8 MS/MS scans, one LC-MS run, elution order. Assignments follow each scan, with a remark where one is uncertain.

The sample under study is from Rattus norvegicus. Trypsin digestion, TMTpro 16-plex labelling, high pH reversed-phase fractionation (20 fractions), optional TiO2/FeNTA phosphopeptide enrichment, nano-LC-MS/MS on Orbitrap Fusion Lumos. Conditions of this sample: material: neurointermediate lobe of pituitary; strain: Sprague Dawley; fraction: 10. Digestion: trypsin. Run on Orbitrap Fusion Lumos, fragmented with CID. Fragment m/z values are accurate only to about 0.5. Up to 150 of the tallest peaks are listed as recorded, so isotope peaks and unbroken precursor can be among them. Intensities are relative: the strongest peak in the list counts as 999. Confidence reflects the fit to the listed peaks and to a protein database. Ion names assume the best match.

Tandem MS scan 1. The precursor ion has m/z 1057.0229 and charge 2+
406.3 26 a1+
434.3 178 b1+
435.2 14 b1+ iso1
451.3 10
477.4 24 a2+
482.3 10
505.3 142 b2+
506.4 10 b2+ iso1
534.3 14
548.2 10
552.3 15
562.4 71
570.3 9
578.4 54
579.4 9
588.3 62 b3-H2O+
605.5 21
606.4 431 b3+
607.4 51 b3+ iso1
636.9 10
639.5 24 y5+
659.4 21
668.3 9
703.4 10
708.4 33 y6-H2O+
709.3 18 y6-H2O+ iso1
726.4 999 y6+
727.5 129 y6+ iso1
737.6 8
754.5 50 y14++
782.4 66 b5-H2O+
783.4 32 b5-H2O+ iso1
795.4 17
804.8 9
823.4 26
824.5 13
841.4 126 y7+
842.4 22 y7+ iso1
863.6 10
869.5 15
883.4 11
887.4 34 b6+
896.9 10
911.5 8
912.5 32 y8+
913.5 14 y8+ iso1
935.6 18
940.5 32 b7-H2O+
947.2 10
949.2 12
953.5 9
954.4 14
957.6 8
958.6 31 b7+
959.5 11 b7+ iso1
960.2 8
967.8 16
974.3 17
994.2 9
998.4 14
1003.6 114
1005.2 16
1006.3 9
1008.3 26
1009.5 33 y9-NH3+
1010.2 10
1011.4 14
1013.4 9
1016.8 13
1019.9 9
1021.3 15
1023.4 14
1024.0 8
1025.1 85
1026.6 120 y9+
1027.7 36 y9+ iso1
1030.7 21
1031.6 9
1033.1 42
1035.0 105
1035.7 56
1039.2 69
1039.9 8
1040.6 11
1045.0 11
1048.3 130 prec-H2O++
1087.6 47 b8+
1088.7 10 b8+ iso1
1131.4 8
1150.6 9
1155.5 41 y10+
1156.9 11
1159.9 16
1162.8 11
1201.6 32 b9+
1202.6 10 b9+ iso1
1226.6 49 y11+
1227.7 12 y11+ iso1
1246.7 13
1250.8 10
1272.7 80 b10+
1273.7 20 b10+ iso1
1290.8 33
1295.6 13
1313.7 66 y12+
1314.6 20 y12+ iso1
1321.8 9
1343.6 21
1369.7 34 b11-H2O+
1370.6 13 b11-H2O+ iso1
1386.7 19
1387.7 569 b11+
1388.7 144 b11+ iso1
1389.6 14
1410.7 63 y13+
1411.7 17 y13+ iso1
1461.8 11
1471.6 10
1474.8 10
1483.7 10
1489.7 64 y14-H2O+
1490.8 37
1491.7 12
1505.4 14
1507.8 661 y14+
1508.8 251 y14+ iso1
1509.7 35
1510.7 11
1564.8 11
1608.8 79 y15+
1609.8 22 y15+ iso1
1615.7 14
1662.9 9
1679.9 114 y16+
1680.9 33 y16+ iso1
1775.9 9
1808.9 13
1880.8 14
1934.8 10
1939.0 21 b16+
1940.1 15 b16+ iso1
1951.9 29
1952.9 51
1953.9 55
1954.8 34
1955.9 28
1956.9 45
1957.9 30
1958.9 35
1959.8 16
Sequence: (tmtpro)-EATPPSAENAN(deam)SSTLYR
Estimated probability: 99%
Alternative assignments: none
Modified residues: a TMTpro tag on the N-terminus and deamidation on N11 | Formula: C83[13C]7H142N22[15N]2O34 | Error: +0.8 ppm | Source protein: Serine/threonine-protein kinase PAK 3 (Pak3, Q62829) | Position in protein: 219-235 | Species: Rattus norvegicus | Order not fixed by the main ion series: S13-Y16

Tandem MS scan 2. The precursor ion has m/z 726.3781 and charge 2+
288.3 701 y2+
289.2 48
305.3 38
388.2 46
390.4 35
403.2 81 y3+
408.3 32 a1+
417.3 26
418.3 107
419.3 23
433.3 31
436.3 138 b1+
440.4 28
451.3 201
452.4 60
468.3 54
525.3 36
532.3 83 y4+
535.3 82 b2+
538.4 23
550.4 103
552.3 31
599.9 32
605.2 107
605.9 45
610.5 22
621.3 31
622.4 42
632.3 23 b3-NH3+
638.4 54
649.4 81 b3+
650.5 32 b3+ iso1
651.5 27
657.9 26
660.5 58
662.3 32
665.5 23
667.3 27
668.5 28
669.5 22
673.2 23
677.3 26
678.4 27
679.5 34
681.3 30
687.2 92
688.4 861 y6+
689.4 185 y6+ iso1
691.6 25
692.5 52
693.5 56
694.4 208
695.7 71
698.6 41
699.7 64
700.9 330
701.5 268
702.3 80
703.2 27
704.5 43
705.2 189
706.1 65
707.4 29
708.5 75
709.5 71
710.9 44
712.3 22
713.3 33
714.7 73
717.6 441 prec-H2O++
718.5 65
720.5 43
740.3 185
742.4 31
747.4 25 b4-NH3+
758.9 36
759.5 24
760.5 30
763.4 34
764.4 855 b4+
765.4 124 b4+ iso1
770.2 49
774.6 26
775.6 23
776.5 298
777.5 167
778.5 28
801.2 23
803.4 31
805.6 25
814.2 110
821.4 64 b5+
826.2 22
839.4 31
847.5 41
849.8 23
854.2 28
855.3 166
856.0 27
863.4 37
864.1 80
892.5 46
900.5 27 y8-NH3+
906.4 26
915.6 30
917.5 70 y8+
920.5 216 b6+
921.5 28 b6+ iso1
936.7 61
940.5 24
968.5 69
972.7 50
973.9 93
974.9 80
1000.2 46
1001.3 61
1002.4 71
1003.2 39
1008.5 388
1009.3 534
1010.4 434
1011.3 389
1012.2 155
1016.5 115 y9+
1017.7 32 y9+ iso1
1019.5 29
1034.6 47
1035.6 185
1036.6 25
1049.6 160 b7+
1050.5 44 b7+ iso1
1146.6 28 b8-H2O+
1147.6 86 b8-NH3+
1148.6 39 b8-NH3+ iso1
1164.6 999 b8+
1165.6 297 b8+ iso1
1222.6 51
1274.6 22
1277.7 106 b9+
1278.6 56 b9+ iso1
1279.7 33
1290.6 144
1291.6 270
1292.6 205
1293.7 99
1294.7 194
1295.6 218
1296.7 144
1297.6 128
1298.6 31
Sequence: (tmtpro)-MVNDGVEDLR
Estimated probability: 99%
Alternative assignments: none
Modified residues: a TMTpro tag on the N-terminus | Formula: C54[13C]7H103N15[15N]2O21S | Error: +0.4 ppm | Order not fixed by the main ion series: none

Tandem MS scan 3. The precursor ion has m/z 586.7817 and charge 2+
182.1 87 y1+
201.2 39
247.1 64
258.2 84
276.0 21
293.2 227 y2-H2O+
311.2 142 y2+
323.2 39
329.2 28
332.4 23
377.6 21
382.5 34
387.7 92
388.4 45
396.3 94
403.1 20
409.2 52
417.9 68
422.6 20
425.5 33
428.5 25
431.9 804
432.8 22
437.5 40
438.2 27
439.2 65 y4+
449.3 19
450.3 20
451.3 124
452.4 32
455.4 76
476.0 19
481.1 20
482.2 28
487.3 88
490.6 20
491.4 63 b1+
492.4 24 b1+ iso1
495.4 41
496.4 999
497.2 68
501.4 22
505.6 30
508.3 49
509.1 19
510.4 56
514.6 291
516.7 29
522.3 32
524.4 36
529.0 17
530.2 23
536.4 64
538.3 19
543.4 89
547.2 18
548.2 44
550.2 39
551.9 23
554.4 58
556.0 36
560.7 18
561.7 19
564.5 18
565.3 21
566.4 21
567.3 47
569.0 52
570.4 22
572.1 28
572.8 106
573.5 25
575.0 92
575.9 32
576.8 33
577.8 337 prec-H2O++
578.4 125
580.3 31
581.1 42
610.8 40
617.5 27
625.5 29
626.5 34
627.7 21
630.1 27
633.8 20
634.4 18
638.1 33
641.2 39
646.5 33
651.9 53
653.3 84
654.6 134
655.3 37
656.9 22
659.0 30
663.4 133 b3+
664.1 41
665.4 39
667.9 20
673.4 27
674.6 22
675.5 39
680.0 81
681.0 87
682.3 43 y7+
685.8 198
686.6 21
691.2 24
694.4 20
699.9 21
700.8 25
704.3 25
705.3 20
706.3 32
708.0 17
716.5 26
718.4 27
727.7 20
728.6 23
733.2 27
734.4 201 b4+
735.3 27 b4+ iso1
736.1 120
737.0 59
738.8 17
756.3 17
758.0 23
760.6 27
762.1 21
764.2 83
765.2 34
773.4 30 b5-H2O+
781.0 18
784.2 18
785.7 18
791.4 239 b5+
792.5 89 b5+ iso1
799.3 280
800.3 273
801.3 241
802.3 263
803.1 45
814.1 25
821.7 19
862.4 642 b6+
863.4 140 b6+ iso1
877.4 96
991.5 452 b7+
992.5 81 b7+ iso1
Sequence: (tmtpro)-WGDAGAEY
Estimated probability: 99%
Alternative assignments: none
Modified residues: a TMTpro tag on the N-terminus | Formula: C47[13C]7H74N10[15N]2O17 | Error: +1.5 ppm | Order not fixed by the main ion series: G2-D3

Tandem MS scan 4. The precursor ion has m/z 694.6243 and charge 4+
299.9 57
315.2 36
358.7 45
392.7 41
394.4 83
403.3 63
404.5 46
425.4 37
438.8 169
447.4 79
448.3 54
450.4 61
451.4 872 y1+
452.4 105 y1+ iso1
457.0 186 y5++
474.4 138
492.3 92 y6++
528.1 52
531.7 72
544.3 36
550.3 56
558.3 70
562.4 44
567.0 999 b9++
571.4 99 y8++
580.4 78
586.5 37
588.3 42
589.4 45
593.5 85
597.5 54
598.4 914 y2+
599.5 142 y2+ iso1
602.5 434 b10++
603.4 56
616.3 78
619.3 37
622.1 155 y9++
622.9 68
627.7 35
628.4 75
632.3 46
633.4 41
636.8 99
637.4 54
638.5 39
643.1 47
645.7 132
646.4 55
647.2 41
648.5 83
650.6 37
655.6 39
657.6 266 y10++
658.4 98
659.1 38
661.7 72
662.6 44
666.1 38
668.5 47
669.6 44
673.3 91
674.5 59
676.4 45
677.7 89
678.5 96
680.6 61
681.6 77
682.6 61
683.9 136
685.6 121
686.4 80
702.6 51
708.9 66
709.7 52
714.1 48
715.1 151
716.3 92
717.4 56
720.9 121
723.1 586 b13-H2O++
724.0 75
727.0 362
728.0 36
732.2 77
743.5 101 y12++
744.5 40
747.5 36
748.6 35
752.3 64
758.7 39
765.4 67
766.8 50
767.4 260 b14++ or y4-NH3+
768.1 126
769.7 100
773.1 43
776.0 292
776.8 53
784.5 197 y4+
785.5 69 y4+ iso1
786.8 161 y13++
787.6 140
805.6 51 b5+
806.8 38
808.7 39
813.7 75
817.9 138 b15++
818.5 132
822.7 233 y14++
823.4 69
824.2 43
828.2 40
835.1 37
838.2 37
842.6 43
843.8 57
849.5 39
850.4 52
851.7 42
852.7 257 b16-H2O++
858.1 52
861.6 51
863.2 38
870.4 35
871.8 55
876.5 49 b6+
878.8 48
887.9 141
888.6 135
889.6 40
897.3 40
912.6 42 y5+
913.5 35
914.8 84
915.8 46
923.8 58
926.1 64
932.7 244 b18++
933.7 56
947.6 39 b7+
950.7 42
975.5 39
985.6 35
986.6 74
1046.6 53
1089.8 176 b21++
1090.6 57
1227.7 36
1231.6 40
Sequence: (tmtpro)-TVQTAAANAASTAATSAAQN(deam)AFK(tmtpro)
Estimated probability: 90%
Alternative assignments: none
Modified residues: a TMTpro tag on the N-terminus, deamidation on N20 and a TMTpro tag on K23 | Formula: C106[13C]14H197N29[15N]4O41 | Error: -0.5 ppm | Source protein: Secretory carrier-associated membrane protein 1 (Scamp1, P56603) | Position in protein: 312-334 | Species: Rattus norvegicus | Order not fixed by the main ion series: T1-A5, N8-A9, T12-A13, S16-A17, N20-A21

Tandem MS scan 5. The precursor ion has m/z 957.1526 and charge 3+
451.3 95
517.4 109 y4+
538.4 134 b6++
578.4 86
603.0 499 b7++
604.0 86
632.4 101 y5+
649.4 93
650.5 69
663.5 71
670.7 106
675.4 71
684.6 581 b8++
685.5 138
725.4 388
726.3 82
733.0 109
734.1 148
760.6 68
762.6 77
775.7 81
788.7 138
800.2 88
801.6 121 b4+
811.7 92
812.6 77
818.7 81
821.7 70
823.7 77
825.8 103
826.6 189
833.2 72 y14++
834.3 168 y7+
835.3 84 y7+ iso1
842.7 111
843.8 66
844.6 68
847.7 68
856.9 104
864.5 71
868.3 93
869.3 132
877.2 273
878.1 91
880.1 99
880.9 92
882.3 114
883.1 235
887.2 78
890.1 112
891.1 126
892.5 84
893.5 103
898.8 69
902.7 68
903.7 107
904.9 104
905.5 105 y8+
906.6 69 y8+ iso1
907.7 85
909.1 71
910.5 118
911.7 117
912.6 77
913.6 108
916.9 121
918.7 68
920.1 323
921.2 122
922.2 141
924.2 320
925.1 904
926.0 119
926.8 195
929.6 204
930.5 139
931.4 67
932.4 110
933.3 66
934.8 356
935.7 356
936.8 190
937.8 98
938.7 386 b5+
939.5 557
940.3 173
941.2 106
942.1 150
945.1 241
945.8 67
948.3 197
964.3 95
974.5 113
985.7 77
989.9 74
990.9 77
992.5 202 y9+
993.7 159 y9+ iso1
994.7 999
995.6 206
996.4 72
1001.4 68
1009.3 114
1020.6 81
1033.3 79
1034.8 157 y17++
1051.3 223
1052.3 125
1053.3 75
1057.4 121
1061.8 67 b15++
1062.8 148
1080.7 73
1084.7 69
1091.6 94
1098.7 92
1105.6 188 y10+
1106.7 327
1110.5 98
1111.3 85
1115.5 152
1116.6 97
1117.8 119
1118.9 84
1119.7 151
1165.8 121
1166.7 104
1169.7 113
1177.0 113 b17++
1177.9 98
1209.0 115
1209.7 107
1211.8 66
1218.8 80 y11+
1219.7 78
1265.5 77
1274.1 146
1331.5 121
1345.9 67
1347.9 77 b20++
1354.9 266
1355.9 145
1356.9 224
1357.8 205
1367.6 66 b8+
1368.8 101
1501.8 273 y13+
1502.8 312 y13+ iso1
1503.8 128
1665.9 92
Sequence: (tmtpro)-TTFFHHEYPWILSASDDQTIR selected as M+1
Estimated probability: 99%
Alternative assignments: none
Modified residues: a TMTpro tag on the N-terminus | Formula: C126[13C]7H191N31[15N]2O38 | Source protein: Coatomer subunit alpha (Copa, G3V6T1) | Position in protein: 101-121 | Species: Rattus norvegicus | Order not fixed by the main ion series: T1-F4, P9-W10, Q18-I20

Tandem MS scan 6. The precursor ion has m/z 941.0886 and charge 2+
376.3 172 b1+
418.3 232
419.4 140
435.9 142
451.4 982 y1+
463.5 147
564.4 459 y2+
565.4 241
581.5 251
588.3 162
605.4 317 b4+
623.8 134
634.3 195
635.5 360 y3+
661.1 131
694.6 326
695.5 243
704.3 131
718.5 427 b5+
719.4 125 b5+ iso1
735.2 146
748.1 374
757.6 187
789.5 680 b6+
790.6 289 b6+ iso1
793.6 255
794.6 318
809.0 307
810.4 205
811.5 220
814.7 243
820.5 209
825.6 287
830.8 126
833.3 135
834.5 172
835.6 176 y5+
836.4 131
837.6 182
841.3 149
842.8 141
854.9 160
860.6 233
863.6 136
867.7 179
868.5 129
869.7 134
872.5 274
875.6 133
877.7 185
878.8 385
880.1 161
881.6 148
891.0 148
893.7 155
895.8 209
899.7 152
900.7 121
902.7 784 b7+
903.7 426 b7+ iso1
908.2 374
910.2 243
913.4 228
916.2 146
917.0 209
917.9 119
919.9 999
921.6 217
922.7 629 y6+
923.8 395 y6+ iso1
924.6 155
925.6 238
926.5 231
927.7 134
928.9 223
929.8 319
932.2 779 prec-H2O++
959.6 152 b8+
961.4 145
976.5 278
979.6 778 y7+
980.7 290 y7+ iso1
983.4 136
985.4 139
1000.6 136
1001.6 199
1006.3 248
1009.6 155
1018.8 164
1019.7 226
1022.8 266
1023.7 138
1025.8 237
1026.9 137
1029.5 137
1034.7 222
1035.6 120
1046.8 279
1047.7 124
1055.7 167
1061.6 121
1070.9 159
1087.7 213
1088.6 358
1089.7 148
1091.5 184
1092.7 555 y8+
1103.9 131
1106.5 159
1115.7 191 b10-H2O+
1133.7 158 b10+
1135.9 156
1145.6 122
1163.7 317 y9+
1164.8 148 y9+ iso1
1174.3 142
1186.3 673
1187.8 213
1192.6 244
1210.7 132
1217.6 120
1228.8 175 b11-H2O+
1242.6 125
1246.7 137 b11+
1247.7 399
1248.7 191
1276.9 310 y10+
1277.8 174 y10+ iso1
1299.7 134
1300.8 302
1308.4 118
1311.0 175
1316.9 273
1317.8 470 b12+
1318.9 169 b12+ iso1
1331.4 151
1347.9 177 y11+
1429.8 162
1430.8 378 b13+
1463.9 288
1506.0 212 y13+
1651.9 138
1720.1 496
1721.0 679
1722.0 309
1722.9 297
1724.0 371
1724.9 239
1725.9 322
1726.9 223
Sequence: (tmtpro)-ASAALALGSSLALK(tmtpro)
Estimated probability: 99%
Alternative assignments: none
Modified residues: a TMTpro tag on the N-terminus and a TMTpro tag on K14 | Formula: C72[13C]14H151N17[15N]4O24 | Error: +1.8 ppm | Source protein: Synaptic vesicle glycoprotein 2A (Sv2a, Q02563) | Position in protein: 719-732 | Species: Rattus norvegicus | Order not fixed by the main ion series: S2-A3

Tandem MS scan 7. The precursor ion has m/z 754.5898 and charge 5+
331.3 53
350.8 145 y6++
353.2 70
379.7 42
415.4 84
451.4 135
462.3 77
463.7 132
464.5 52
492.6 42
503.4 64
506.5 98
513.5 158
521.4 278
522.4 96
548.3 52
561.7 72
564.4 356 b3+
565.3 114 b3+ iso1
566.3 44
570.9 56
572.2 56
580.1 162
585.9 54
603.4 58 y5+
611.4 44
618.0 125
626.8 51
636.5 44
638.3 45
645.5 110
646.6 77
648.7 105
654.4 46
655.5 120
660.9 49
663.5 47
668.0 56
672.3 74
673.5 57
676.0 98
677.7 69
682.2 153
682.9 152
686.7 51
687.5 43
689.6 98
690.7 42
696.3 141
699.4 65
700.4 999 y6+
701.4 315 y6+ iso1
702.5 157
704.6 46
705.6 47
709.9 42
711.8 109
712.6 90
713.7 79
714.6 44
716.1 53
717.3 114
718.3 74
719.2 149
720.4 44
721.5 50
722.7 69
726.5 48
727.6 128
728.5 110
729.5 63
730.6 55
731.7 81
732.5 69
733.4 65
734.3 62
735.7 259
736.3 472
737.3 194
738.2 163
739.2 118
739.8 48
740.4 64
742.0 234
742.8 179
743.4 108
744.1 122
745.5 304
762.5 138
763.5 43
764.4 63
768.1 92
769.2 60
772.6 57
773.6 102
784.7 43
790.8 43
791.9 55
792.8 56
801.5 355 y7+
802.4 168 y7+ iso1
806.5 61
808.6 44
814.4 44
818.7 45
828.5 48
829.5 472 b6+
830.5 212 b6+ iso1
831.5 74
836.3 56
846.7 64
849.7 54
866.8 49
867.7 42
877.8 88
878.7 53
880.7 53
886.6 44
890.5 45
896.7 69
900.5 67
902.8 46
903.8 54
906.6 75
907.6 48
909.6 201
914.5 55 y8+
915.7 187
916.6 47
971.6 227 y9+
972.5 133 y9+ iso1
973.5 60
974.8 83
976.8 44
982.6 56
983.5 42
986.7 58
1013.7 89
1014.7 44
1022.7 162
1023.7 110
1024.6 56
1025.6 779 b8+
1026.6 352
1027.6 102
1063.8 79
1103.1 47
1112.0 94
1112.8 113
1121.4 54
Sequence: (tmtpro)-GAMPPAPVPPGTPAPP(ox)GPAAMMPDGTLGLTPPTTER selected as M+1
Estimated probability: 55%
Alternative assignments: (tmtpro)-GAMPPAPVPP(ox)GTPAPPGPAAMMPDGTLGLTPPTTER selected as M+1 (10%); (tmtpro)-GAMPPAPVPPGTPAPPGPAAM(ox)MPDGTLGLTPPTTER selected as M+1 (10%); (tmtpro)-GAMPPAPVPPGTPAPPGPAAMM(ox)PDGTLGLTPPTTER selected as M+1 (5%)
The doubt is over which residue is modified.

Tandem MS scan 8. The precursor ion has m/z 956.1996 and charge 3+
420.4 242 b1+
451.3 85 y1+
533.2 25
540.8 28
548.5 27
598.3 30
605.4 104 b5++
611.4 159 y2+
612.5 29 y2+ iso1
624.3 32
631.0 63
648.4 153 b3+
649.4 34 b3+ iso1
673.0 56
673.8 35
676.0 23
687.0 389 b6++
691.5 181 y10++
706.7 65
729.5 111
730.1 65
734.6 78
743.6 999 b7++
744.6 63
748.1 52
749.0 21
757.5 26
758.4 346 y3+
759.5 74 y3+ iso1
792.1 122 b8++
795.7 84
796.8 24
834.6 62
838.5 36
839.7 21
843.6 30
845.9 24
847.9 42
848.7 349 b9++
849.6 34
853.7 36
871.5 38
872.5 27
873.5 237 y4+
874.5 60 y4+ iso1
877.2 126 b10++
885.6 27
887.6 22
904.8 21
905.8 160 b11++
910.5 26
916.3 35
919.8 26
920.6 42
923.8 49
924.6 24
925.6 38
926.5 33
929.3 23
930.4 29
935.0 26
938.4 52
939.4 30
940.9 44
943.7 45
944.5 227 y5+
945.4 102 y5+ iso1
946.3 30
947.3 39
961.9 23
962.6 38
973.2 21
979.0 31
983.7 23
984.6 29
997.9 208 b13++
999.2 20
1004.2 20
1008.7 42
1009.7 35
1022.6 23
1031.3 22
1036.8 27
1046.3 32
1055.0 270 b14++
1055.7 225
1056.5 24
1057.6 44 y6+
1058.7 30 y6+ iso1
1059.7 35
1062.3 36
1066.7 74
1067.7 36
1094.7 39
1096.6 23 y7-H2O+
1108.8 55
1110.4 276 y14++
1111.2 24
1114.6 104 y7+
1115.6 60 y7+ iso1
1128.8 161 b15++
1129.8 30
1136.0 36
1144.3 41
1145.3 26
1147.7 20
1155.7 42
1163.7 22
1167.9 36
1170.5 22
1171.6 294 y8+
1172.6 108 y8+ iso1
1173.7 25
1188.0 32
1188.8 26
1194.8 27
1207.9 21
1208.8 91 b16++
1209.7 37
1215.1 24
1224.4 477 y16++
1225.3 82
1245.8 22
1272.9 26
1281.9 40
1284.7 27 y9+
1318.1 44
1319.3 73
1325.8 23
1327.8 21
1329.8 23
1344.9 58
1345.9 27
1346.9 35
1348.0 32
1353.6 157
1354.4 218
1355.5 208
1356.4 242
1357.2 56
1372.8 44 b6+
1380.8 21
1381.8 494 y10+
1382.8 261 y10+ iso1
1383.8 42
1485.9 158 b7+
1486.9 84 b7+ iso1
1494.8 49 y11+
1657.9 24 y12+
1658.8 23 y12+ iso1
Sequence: (tmtpro)-N(deam)LDK(tmtpro)EYLPIGGLADFC(cam)K(tmtpro)
Estimated probability: 98%
Alternative assignments: none
Modified residues: a TMTpro tag on the N-terminus, deamidation on N1, a TMTpro tag on K4, carbamidomethylation on C16 and a TMTpro tag on K17 | Formula: C112[13C]21H211N23[15N]6O37S | Error: +0.1 ppm | Order not fixed by the main ion series: L2-D3, K4-E5